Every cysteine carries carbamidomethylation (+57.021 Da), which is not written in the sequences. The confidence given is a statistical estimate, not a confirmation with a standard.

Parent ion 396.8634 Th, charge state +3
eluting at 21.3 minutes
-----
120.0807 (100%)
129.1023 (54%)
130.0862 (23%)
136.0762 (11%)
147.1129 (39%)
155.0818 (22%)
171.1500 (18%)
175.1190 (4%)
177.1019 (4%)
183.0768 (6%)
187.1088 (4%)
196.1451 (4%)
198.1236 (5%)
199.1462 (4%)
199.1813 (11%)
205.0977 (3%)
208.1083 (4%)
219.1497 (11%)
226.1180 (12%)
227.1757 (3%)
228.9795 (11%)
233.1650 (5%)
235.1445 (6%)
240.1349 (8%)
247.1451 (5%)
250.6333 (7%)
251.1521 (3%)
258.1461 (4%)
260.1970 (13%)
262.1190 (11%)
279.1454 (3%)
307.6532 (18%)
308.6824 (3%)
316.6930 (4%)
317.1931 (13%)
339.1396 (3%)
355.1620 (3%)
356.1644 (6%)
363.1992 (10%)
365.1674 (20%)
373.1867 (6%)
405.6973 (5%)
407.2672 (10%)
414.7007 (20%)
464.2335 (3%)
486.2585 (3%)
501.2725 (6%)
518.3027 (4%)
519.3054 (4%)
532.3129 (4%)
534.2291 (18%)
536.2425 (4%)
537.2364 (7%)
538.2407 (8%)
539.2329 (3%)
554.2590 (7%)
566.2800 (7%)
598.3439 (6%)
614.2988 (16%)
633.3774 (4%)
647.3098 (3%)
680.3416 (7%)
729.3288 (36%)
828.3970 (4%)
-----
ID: GGFVVDGGHSTR
Probability correct: 0.99
Mods: none | Elemental formula: C50H77N17O17 | Monoisotopic mass: 1187.5683 Da | Mass error: +0.0 ppm | Share of listed intensity explained: 40% | Cleavages seen: 9 of 11 | Precursor neutral mass: 1187.568 Da
Peak assignments: 175.1190 = y1 | 363.1992 = y3 | 250.6333 = y4²⁺ | 279.1454 = y5²⁺ | 614.2988 = y6 | 307.6532 = y6²⁺ | 729.3288 = y7 | 365.1674 = y7²⁺ | 828.3970 = y8 | 414.7007 = y8²⁺ | 464.2335 = y9²⁺ | 566.2800 = y11²⁺ | 262.1190 = b3 | 356.1644 = y7-H2O²⁺ | 405.6973 = y8-H2O²⁺ | 339.1396 = int. GGHS | 120.0807 = F immonium

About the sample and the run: Conditions of this sample: organism: Metallosphaera javensis and Candidatus Micrarchaeota ARM-1; material: whole cells; treatment: co-culture with symbiont ARM-1. Digestion was done with trypsin. MS instrument: Orbitrap Exploris 480 | fragmentation: HCD.